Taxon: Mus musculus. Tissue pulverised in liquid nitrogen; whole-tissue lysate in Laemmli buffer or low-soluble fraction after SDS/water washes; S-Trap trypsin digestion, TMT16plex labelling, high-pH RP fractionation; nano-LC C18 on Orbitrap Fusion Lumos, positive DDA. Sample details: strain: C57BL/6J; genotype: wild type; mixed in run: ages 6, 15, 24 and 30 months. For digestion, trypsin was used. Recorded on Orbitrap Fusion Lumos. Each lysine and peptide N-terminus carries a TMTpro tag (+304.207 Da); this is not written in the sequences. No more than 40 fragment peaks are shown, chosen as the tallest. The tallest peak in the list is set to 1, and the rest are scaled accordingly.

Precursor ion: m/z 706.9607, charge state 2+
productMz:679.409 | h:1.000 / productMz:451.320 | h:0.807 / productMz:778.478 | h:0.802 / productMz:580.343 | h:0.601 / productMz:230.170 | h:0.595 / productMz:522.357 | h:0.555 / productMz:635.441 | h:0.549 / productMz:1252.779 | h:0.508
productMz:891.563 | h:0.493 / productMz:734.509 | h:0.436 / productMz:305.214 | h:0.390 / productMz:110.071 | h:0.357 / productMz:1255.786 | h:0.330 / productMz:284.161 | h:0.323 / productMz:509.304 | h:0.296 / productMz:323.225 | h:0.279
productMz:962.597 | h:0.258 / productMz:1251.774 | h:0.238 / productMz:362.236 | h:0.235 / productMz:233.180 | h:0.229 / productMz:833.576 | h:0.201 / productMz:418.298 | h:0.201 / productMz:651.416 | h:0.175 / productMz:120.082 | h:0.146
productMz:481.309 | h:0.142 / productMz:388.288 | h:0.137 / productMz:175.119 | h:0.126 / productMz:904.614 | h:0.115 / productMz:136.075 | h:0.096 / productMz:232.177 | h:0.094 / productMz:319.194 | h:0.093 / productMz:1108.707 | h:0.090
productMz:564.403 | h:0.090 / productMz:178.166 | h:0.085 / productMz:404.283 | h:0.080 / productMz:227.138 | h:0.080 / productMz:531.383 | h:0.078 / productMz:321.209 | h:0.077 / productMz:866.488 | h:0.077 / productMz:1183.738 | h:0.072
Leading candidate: GFAVVLAK
Probability correct: 99%
Not ruled out: nothing close
PTMs: only the fixed ones | Formula: C55[13C]14H115N11[15N]4O15 | Calculated monoisotopic mass: 1411.9048 Da | Mass error: +1.4 ppm | Explained intensity: 62% | Backbone bonds with an ion: 7 of 7 | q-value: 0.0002 | Species: Mus musculus | Precursor neutral mass: 1411.907 Da
Fragment matches:
b4+	679.409
y1+	451.320
b5+	778.478
b3+	580.343
y2+	522.357
y3+	635.441
b6+	891.563
y4+	734.509
tag ion	305.214
b2+	509.304
b7+	962.597
b1+	362.236
y5+	833.576
a4+	651.416
imm. F	120.082
a2+	481.309
y6+	904.614